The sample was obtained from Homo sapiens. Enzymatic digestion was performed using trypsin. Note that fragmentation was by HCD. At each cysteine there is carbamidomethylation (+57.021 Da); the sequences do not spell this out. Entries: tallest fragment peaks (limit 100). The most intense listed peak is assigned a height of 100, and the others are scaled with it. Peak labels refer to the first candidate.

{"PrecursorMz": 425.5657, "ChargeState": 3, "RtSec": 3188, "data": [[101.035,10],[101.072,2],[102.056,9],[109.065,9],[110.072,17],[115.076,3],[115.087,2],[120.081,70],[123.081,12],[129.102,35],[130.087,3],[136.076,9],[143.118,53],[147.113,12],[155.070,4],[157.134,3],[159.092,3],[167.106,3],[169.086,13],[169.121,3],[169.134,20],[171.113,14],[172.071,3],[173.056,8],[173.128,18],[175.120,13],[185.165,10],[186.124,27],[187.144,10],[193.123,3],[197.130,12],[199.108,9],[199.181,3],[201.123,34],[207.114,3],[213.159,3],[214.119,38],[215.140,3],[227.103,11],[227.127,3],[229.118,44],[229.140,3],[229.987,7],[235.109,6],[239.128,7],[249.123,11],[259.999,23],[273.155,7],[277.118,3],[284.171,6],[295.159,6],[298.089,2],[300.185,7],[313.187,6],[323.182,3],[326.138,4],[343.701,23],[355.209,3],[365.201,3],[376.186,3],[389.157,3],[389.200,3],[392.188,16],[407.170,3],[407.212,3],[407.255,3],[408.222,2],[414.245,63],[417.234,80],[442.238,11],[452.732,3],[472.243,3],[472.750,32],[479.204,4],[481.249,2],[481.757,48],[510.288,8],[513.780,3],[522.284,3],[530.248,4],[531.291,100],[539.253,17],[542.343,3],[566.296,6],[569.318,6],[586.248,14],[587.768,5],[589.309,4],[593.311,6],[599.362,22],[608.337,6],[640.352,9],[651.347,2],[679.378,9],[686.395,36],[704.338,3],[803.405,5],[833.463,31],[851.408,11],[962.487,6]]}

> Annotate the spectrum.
[(101.04, "b1"), (102.06, "imm(E)"), (120.08, "imm(F)"), (175.12, "y1"), (185.17, "internal IV-28"), (186.12, "a2"), (201.12, "internal VE-28"), (207.11, "internal FS-28"), (213.16, "internal IV"), (214.12, "b2"), (229.12, "internal VE"), (235.11, "internal FS"), (249.12, "internal EF-28"), (273.16, "internal SGK"), (277.12, "internal EF"), (300.19, "y6^2"), (313.19, "b3"), (343.70, "y7^2"), (376.19, "internal VEF"), (414.25, "y4"), (417.23, "y8^2"), (472.75, "y9-18^2"), (481.76, "y9^2"), (522.28, "y10-18^2"), (531.29, "y10^2"), (542.34, "y5"), (599.36, "y6"), (686.40, "y7"), (833.46, "y8")]

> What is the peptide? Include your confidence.
[+43.0058]-GIVEFSGKPAAR (prob. 99%)

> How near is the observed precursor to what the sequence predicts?
The calculated m/z is 425.5666, so the error is -2.0 ppm.